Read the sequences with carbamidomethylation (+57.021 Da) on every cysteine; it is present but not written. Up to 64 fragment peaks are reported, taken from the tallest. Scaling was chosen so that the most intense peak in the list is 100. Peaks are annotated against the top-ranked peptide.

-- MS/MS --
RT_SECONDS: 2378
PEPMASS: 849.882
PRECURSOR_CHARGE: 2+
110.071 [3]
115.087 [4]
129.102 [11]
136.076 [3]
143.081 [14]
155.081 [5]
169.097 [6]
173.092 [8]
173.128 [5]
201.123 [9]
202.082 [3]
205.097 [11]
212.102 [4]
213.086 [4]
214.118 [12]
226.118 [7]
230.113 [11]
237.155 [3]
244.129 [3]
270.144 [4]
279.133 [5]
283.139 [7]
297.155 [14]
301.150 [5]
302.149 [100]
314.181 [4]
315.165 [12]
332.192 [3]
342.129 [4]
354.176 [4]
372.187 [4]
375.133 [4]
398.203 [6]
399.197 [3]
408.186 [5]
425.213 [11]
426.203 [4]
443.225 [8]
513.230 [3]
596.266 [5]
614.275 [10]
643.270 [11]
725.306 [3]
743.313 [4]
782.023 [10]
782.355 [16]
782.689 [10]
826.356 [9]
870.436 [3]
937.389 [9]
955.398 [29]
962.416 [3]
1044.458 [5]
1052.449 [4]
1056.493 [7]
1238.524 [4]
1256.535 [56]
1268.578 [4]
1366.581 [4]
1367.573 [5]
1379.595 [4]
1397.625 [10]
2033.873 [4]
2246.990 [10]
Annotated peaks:
* 115.087 = a2
* 143.081 = b2
* 155.081 = AT-H2O internal
* 173.092 = AT internal
* 205.097 = y1
* 212.102 = TQ-H2O internal
* 213.086 = PD internal
* 214.118 = b3
* 226.118 = QP internal
* 230.113 = TQ internal
* 244.129 = KD internal
* 283.139 = ATQ-H2O internal
* 297.155 = b4-H2O
* 301.150 = ATQ internal
* 302.149 = y2
* 315.165 = b4
* 342.129 = PDE internal
* 372.187 = AATQ internal
* 398.203 = ATQP internal
* 425.213 = b5-H2O
* 443.225 = b5
* 513.230 = PDGKD internal
* 614.275 = PDGKDT internal
* 643.270 = y5
* 1044.458 = y9
* 1056.493 = b11
* 1238.524 = y11-H2O
* 1256.535 = y11
* 1268.578 = b13
* 1366.581 = y12-H2O
* 1367.573 = y12-NH3
* 1379.595 = b14-H2O
* 1397.625 = b14
Plausible peptides:
1. AAATQPDGKDTPDEPW - 99%
PTMs: none
Chemical formula: C73H107N19O28
Intensity explained: 66%
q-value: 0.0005
Organism: Mus musculus
Precursor neutral mass: 1697.749 Da

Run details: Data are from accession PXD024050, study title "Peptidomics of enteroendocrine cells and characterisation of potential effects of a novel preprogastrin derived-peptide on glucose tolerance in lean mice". Sample source (organism): Mus musculus. No protease step here; the peptides were measured undigested. Spectra were acquired on Q Exactive.